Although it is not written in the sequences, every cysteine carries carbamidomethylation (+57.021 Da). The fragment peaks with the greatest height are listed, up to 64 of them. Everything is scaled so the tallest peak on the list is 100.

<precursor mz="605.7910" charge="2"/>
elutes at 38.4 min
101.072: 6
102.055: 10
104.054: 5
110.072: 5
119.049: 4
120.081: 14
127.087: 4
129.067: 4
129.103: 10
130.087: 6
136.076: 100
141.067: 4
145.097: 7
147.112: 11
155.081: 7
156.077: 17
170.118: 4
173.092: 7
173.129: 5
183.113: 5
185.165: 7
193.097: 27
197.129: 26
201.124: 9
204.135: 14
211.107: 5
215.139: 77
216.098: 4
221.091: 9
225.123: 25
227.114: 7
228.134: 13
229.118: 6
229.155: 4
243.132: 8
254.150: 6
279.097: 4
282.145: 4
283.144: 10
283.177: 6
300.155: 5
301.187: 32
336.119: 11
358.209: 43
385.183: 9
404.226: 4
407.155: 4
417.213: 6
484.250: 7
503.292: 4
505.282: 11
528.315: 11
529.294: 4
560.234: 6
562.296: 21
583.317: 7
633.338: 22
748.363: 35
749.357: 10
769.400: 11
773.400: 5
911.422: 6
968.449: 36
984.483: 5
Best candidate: ELGYDAGFGPGK (near certain)
Modified residues: none; Chemical formula: C55H79N13O18; Explained intensity: 70%; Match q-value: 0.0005; Observed mass: 1209.567 Da; Residues whose order the peaks leave open: E1-L2
Peak assignments:
int(AG-CO) 101.072
a1 102.055
imm(F) 120.081
int(GP-CO) 127.087
int(AG) 129.067
y1-H2O 129.103
y1-NH3 130.087
imm(Y) 136.076
y1 147.112
int(GP) 155.081
int(GY-CO) 193.097
y2 204.135
a2 215.139
int(GY) 221.091
b2-H2O 225.123
b2 243.132
int(YD) 279.097
b3-H2O 282.145
y3-H2O 283.177
b3 300.155
y3 301.187
int(GYD) 336.119
y4 358.209
int(GYDA) 407.155
y5 505.282
b5-H2O 560.234
y6 562.296
y7 633.338
y8 748.363
y9 911.422
y10 968.449

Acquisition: enzyme=trypsin. Instrument and fragmentation method: Q Exactive HF, HCD.